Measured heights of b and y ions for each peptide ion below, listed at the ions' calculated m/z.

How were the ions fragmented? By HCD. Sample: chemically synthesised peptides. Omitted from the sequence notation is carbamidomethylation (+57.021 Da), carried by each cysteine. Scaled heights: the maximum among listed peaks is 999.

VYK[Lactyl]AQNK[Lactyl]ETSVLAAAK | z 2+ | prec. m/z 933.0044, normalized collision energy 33
147.113 (I=999) = y1
463.255 (I=758) = b3
1402.754 (I=546) = y13
289.187 (I=463) = y3
360.224 (I=403) = y4
473.308 (I=353) = y5
218.150 (I=352) = y2
1203.658 (I=337) = y11
1089.615 (I=327) = y10
1331.717 (I=320) = y12
889.499 (I=318) = y9
760.456 (I=220) = y8
263.139 (I=170) = b2
659.409 (I=158) = y7
534.292 (I=133) = b4

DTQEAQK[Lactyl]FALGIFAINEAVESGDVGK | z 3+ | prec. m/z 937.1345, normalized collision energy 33
1104.517 (I=999) = y11
691.326 (I=827) = y7
861.431 (I=801) = y9
147.113 (I=737) = y1
790.394 (I=672) = y8
204.134 (I=636) = y2
562.283 (I=599) = y6
1261.606 (I=530) = b11
474.183 (I=525) = b4
1091.500 (I=479) = b9
1288.638 (I=467) = y13
873.395 (I=457) = b7
1217.601 (I=422) = y12
990.474 (I=365) = y10
217.082 (I=342) = b2
545.220 (I=328) = b5
1020.463 (I=328) = b8
303.203 (I=291) = y3
475.251 (I=261) = y5
1435.706 (I=260) = y14
631.307 (I=177) = b11++
1374.690 (I=176) = b12
1204.584 (I=164) = b10
345.140 (I=160) = b3

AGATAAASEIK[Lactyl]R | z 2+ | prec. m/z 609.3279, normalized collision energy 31
775.431 (I=999) = y6
846.468 (I=864) = y7
704.394 (I=704) = y5
175.119 (I=533) = y1
917.505 (I=519) = y8
200.103 (I=419) = b3
372.188 (I=284) = b5
129.066 (I=251) = b2
301.151 (I=193) = b4
601.294 (I=178) = b8
545.299 (I=160) = y10++
488.319 (I=158) = y3
1018.553 (I=106) = y9
617.362 (I=102) = y4
443.225 (I=96) = b6
375.235 (I=91) = y2
514.262 (I=67) = b7
522.272 (I=58) = b11++
843.421 (I=18) = b10
423.738 (I=10) = y7++
1089.590 (I=8) = y10
1043.537 (I=7) = b11
509.780 (I=6) = y9++

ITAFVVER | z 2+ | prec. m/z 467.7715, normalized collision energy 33
720.404 (I=999) = y6
821.452 (I=696) = y7
649.367 (I=425) = y5
175.119 (I=366) = y1
502.298 (I=311) = y4
215.139 (I=199) = b2
403.230 (I=198) = y3
304.162 (I=47) = y2
325.187 (I=22) = y5++
286.176 (I=18) = b3

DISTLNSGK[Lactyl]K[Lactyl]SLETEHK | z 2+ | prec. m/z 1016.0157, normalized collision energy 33
229.118 (I=999) = b2
843.421 (I=967) = y7
1388.727 (I=891) = b12
1300.674 (I=851) = y10
1501.749 (I=835) = y12
1387.706 (I=820) = y11
1043.537 (I=713) = y8
284.172 (I=471) = y2
514.262 (I=453) = y4
643.305 (I=364) = y5
756.389 (I=317) = y6
417.198 (I=278) = b4
147.113 (I=240) = y1
1243.653 (I=235) = y9
316.150 (I=203) = b3
1614.833 (I=199) = y13
413.214 (I=177) = y3
530.282 (I=148) = b5
731.357 (I=109) = b7

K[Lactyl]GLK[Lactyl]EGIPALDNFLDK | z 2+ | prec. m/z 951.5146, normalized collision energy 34
1032.536 (I=999) = y9
371.229 (I=521) = b3
258.145 (I=244) = b2
1202.642 (I=228) = y11
636.335 (I=171) = y5
1331.684 (I=157) = y12
571.345 (I=113) = b4
751.362 (I=104) = y6
864.446 (I=87) = y7
522.292 (I=75) = y4
870.493 (I=74) = b7
1531.800 (I=70) = y13
262.140 (I=69) = y2
757.409 (I=61) = b6
700.388 (I=61) = b5
375.224 (I=58) = y3
1145.620 (I=50) = y10
935.483 (I=45) = y8
147.113 (I=38) = y1
1701.906 (I=18) = y15
1038.583 (I=12) = b9
1644.884 (I=9) = y14
1380.737 (I=7) = b12
516.772 (I=7) = y9++
484.277 (I=5) = b8++
1527.805 (I=5) = b13
468.245 (I=4) = y8++